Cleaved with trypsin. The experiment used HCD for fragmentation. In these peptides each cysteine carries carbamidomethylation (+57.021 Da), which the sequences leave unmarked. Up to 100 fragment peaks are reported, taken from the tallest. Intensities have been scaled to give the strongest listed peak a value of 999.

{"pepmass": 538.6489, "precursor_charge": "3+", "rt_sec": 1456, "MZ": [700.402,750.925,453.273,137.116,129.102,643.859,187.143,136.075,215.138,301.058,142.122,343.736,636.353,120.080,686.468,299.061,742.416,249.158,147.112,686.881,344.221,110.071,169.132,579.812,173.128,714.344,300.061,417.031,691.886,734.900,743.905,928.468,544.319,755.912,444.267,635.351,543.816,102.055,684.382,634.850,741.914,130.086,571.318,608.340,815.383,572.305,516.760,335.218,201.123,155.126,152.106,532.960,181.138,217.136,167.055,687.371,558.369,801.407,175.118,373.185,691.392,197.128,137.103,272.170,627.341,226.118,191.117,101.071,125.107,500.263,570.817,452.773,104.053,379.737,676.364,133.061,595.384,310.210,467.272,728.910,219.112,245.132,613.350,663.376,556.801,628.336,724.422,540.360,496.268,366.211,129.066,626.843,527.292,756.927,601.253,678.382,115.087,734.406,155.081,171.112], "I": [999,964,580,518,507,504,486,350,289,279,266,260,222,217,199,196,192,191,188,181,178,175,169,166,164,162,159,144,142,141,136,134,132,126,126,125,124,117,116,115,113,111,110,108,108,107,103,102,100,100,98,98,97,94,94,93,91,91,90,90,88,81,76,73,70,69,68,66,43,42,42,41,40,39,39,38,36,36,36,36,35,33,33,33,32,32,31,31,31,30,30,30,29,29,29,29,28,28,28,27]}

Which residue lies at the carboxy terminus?
The residue is lysine (K).

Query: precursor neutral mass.
1612.925 Da, where the mass equals 3 times (m/z − 1.00728).

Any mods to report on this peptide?
Negative.

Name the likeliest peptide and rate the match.
LTIAEERDKRLAAK - 0.99

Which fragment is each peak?
102.06 = immonium E | 129.10 = y1-H2O | 130.09 = y1-NH3 | 147.11 = y1 | 187.14 = a2 | 197.13 = b2-H2O | 201.12 = y2-NH3 | 215.14 = b2 | 310.21 = b3-H2O | 335.22 = y6-NH3++ | 343.74 = y6++ | 467.27 = y12+++ | 543.82 = y9++ | 544.32 = y9++ iso1 | 558.37 = y5 | 608.34 = y10++ | 634.85 = y11-H2O++ | 635.35 = y11-NH3++ | 643.86 = y11++ | 663.38 = b11++ | 686.47 = y6 | 691.39 = y12-H2O++ | 691.89 = y12-NH3++ | 700.40 = y12++ | 741.91 = y13-H2O++ | 742.42 = y13-NH3++ | 750.93 = y13++ | 928.47 = b8